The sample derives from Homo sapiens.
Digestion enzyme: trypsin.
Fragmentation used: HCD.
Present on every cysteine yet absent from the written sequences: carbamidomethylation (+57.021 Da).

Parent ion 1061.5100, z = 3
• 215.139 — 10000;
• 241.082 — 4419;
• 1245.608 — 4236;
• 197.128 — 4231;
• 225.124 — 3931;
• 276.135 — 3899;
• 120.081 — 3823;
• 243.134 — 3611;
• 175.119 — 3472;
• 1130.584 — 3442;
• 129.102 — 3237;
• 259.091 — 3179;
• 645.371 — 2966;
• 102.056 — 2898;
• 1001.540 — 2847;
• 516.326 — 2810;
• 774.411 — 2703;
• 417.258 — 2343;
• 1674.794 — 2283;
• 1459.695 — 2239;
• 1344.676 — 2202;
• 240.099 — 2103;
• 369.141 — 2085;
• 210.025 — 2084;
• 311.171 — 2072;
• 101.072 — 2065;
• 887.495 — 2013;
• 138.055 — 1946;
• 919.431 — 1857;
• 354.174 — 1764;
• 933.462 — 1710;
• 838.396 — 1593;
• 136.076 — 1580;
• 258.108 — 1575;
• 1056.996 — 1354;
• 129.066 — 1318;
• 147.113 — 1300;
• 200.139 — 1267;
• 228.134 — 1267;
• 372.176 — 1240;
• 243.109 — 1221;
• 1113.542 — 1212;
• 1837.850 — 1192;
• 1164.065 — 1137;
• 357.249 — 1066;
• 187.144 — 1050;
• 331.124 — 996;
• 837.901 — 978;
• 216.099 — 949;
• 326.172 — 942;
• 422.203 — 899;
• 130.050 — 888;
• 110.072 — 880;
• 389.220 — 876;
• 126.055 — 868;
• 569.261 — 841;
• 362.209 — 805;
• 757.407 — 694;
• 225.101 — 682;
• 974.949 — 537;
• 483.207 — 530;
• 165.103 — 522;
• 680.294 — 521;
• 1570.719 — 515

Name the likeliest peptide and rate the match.
  ELEEQNLTLFQYSQDVDENLEEVNKR	very strong

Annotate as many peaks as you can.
{"215.139": "a2", "241.082": "internal-EE-H2O", "1245.608": "y10", "225.124": "b2-H2O", "276.135": "internal-FQ", "120.081": "Imm-F", "243.134": "b2", "175.119": "y1", "1130.584": "y9", "259.091": "internal-EE", "645.371": "y5", "102.056": "a1", "1001.540": "y8", "516.326": "y4", "774.411": "y6", "417.258": "y3", "1674.794": "y14", "1459.695": "y12", "1344.676": "y11", "240.099": "internal-EQ-H2O", "101.072": "Imm-Q", "887.495": "y7", "919.431": "y15++", "838.396": "b7-H2O", "136.076": "Imm-Y", "258.108": "internal-EQ", "1056.996": "y17++", "200.139": "internal-NL-CO", "228.134": "internal-NL", "372.176": "b3", "243.109": "internal-QN", "1113.542": "y18++", "1837.850": "y15", "1164.065": "y19++", "331.124": "internal-SQD", "837.901": "y14++", "216.099": "internal-SQ", "389.220": "internal-LFQ", "362.209": "internal-TLF", "974.949": "y16-NH3++", "483.207": "b4-H2O"}

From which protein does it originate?
Coiled-coil domain-containing protein 38 (CCDC38, Q502W7), residues 348 to 373.

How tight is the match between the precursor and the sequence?
That is an error of +1.0 ppm, since the calculated m/z is 1061.5090.